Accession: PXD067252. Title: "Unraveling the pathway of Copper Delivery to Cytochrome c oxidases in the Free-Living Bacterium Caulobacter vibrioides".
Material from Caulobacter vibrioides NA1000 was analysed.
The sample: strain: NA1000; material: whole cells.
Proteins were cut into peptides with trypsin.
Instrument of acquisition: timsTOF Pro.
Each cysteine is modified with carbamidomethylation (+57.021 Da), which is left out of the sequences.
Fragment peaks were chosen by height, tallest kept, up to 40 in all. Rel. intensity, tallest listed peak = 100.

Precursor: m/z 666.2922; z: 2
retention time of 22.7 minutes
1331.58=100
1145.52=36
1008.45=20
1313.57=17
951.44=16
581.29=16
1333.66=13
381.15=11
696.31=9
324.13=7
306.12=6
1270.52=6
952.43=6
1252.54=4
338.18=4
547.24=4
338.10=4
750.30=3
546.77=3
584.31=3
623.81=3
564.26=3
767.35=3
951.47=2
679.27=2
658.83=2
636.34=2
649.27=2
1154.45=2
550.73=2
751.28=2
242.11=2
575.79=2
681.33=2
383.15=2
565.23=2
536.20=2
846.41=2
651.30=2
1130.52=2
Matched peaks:
581.29,y5
696.31,y6 +N(deam)
767.35,y7 +A
951.44,y9 +PS
1008.45,y10 +G
1145.52,y11 +H
324.13,b3 +ADH
381.15,b4 +G
565.23,b6 +PS
564.26,y5-NH3
306.12,b3-H2O
547.24,b6-H2O
1331.58,parent
Likeliest peptide: ADHGPSAN(deam)GMAFR, probability 90%
Modifications: deamidation on N8
Source protein: 4-hydroxyphenylpyruvate dioxygenase (CCNA_02616, A0A0H3CB33)
Protein's organism: Caulobacter vibrioides
Measured neutral mass: 1330.570 Da
Residues the ladder does not order: A1-D2, P5-S6, G9-R13